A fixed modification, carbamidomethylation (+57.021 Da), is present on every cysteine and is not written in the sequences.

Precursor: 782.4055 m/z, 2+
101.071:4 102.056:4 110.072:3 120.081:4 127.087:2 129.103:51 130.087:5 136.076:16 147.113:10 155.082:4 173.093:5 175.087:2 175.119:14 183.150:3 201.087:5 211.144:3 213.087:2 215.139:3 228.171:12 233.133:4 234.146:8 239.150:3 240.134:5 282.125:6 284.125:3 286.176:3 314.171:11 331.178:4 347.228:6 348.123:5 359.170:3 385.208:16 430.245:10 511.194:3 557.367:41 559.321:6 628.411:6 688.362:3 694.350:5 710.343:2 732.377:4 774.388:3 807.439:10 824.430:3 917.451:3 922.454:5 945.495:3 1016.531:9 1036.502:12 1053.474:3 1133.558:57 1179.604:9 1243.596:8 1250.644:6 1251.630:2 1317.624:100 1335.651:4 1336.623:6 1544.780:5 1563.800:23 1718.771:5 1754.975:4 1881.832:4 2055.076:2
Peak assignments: 175.12 y1; 559.32 y5; 688.36 y6; 945.50 y8; 1016.53 y9; 1179.60 y10; 1250.64 y11; 201.09 b2; 314.17 b3; 385.21 b4; 102.06 a1; 173.09 a2; 286.18 a3; 1563.80 precursor; 136.08 imm Y
Candidates:
1. [Formyl]-TAIAYAEKEPSSLR: 30%
2. T[Formyl]AIAYAEKEPSSLR: 20%
Localization is not certain.

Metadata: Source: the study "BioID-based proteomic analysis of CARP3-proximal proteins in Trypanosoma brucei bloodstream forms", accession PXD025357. This one is from Trypanosoma brucei. Sample conditions: material: cells; time: bloodstream form. Digestion of the proteins employed trypsin. Spectra were acquired on Q Exactive. The software merged each recognised isotope cluster into one peak at charge 1.